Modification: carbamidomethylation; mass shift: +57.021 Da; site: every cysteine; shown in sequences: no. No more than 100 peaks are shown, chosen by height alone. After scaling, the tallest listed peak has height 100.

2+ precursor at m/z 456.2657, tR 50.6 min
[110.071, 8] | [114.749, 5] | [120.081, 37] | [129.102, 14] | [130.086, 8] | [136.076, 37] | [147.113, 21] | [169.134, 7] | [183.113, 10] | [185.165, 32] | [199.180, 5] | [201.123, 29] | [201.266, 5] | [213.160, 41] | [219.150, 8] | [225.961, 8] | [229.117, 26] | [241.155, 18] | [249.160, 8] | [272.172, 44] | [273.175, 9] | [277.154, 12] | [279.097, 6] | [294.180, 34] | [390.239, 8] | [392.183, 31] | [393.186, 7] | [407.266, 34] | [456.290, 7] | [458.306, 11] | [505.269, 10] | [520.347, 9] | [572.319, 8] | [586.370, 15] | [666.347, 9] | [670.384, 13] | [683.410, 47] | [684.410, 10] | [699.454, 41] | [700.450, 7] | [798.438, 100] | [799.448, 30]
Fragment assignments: 147.113 -> y1; 294.180 -> y2; 407.266 -> y3; 520.347 -> y4; 683.410 -> y5; 798.438 -> y6; 229.117 -> b2; 392.183 -> b3; 505.269 -> b4; 129.102 -> y1-H2O; 130.086 -> y1-NH3; 277.154 -> y2-NH3; 390.239 -> y3-NH3; 201.123 -> a2; 279.097 -> DY internal; 120.081 -> imm F; 136.076 -> imm Y; 393.186 -> b3 isotope; 684.410 -> y5 isotope; 799.448 -> y6 isotope
Proposed peptide: IDYILFK
Estimated confidence: confident, 99%
Precursor mass error: +0.5 ppm
Matched intensity: 62%

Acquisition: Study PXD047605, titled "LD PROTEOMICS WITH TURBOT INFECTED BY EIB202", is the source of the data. In terms of species, the sample is from Scophthalmus maximus. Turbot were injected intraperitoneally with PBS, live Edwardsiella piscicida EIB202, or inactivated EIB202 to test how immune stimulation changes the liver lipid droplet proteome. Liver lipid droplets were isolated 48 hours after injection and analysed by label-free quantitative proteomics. Conditions of this sample: material: liver lipid droplets; time: 48 hours post-injection; treatment: PBS injection (control). Cleaved with trypsin. Acquired on Q Exactive HF with HCD.